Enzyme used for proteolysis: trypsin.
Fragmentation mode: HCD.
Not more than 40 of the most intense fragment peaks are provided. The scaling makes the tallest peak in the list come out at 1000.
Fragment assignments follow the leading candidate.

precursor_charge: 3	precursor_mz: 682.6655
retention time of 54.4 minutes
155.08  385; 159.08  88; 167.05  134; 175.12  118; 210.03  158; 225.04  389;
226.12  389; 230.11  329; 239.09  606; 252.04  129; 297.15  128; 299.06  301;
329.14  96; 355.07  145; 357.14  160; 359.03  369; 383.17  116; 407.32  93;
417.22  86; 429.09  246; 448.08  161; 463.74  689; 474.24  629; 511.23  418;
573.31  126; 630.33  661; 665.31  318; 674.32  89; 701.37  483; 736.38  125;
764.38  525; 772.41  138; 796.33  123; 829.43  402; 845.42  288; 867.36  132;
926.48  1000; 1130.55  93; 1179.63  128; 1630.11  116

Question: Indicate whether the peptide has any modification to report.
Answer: Yes; cyclisation to pyroglutamate on the N-terminus.

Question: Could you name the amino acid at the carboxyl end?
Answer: Arginine, R.

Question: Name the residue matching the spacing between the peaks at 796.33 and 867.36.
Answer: Measured gap 71.03 versus residue mass 71.04: a match to alanine (A).

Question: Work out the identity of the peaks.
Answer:
- y1 +R, 175.12
- y5, 417.22
- y6 +G, 474.24
- y7 +V, 573.31
- y8 +G, 630.33
- y9 +A, 701.37
- y10 +A, 772.41
- y11 +G, 829.43
- y12 +P, 926.48
- y12^2, 463.74
- y15 +PGV, 1179.63
- y21^2, 845.42
- b4, 357.14
- b9, 796.33
- b10 +A, 867.36
- a4, 329.14
- internal-PG, 155.08
- internal-GT, 159.08
- internal-GAP, 226.12
- internal-PGAA, 297.15
- internal-PPGM, 383.17
- internal-PPGMGA, 511.23

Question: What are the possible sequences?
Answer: [Gln->pyro-Glu]-QSGTPPGMGAPGVPGAAGVGGAGGR (firm)